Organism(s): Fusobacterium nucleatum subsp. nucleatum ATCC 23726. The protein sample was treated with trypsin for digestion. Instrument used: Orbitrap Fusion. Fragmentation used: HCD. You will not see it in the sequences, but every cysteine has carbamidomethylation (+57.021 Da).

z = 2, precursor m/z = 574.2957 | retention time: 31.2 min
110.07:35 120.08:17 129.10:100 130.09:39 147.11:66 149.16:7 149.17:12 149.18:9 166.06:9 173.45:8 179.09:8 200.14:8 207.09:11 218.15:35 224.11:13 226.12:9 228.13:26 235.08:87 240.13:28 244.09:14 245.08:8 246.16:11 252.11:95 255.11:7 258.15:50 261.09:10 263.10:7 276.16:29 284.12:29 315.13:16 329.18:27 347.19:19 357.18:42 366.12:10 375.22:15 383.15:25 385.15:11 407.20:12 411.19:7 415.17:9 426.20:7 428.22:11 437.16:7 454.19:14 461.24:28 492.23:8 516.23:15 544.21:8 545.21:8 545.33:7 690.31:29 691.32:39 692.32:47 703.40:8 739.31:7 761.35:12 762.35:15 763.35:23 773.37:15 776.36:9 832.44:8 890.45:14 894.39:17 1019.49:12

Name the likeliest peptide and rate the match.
{"KEDTEGIVEK": "secure, 99%"}

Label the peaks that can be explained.
147.11: y1, 276.16: y2, 375.22: y3, 545.33: y5, 890.45: y8, 1019.49: y9, 258.15: b2, 773.37: b7, 129.10: y1-H2O, 130.09: y1-NH3, 240.13: b2-H2O

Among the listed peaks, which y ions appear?
y1, y2, y3, y5, y8 and y9.

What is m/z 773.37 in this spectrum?
The peak at m/z 773.37 is b7: the first 7 residues (KEDTEGI), charge 1+.